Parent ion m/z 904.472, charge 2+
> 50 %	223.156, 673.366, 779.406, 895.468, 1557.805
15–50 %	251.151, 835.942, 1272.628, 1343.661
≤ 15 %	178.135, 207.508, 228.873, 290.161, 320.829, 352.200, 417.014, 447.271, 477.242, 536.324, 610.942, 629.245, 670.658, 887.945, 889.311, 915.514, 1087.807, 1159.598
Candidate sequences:
1. HITLANNENKPVTNSR (prob. 0.99)
PTMs: none
Observed mass: 1806.929 Da
Peak assignments: {"1557.805": "y14", "895.468": "precursor-H2O^2+", "779.406": "y14^2+", "223.156": "a2", "673.366": "y6", "251.151": "b2", "1343.661": "y12", "1272.628": "y11", "835.942": "y15^2+", "915.514": "y8", "536.324": "b5", "477.242": "y4", "352.200": "b3", "447.271": "b4-H2O"}

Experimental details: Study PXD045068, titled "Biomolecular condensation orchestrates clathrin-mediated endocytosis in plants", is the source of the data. Organism of origin: Arabidopsis thaliana. Recorded for this sample: strain: PSB-D; material: cell suspension culture. The protease used was trypsin. The peptides were measured on Q Exactive.